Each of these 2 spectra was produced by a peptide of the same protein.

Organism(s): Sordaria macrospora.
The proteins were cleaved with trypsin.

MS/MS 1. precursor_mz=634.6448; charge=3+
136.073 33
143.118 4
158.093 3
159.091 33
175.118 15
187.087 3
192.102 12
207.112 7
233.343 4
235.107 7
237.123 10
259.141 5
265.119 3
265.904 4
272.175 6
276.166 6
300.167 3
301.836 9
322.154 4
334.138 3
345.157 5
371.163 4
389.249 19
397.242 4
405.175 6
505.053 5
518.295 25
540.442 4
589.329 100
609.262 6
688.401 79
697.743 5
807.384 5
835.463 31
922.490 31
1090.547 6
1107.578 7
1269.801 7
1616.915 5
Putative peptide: YTSAWWGQSFVAELTR
Match confidence: near certain, 99%
Runners-up: none
Marked peaks:
158.093 → y1-NH3
159.091 → imm. W
175.118 → y1
207.112 → internal SF-CO
235.107 → internal SF
237.123 → a2
259.141 → y2-NH3
265.119 → b2
276.166 → y2
334.138 → b3-H2O
345.157 → internal SAW
389.249 → y3
405.175 → b4-H2O
518.295 → y4
589.329 → y5
609.262 → b5
688.401 → y6
835.463 → y7
922.490 → y8
1090.547 → y10-NH3
1107.578 → y10

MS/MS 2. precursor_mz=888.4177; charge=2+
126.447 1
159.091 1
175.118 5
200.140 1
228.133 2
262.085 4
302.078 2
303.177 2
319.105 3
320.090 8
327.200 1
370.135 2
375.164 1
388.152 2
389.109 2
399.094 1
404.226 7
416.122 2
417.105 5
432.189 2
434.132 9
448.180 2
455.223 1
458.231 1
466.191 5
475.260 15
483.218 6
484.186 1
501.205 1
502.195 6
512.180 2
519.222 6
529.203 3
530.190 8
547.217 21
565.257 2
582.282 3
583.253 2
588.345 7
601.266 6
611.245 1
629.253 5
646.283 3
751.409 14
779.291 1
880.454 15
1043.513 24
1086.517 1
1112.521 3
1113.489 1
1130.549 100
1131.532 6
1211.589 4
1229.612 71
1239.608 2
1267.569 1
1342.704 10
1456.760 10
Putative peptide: DGM(+15.99)NLVSYEYIATQR
Match confidence: near certain, 99%
Runners-up: none
Marked peaks:
175.118 → y1
200.140 → internal NL-CO
228.133 → internal NL
262.085 → internal M(+15.99)N
302.078 → b3-H2O
303.177 → y2
319.105 → internal GM(+15.99)N
320.090 → b3
327.200 → internal NLV
370.135 → b4-CH4SO
404.226 → y3
416.122 → b4-H2O
417.105 → b4-NH3
432.189 → internal GM(+15.99)NL
434.132 → b4
458.231 → y4-NH3
475.260 → y4
483.218 → b5-CH4SO
519.222 → a5
529.203 → b5-H2O
530.190 → b5-NH3
547.217 → b5
588.345 → y5
629.253 → b6-NH3
646.283 → b6
751.409 → y6
880.454 → y7
1043.513 → y8
1112.521 → y9-H2O
1130.549 → y9
1211.589 → y10-H2O
1229.612 → y10
1342.704 → y11

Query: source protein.
Trehalose-6-phosphate synthase (SMACR_06043, A0A8S8ZHB7).

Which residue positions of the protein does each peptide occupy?
DGMNLVSYEYIATQR (387-401), YTSAWWGQSFVAELTR (462-477).

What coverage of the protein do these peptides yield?
The peptides include 31 of the 525 residues of the protein (6%).